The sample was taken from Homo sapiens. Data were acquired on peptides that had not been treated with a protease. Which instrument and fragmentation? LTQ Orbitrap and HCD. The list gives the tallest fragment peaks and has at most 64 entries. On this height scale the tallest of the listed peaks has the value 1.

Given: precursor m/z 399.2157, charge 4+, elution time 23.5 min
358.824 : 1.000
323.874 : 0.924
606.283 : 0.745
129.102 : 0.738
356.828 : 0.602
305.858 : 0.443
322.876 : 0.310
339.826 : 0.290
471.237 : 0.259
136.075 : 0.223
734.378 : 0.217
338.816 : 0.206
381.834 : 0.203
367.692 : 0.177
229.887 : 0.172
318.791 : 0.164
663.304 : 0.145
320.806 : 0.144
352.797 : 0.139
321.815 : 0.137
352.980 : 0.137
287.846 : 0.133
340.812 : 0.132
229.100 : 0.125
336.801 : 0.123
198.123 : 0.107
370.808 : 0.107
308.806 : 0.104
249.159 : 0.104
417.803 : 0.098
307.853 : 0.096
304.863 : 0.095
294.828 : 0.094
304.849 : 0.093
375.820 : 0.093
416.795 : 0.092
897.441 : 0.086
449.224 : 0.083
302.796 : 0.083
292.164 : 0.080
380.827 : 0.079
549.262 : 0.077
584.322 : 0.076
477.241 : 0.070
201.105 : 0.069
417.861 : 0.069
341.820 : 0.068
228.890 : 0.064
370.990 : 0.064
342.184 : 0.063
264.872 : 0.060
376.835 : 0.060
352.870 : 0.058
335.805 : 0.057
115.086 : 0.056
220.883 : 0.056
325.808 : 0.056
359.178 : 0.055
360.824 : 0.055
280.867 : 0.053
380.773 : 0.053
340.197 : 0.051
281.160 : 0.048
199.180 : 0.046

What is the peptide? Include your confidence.
GGKPMIIYKGGTSRE, near certain, 99%

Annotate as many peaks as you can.
136.075 → imm(Y)
340.197 → b4
359.178 → y7-NH3(2+)
367.692 → y7(2+)
449.224 → y8(2+)
471.237 → b5
549.262 → y5
584.322 → b6
606.283 → y6
734.378 → y7
897.441 → y8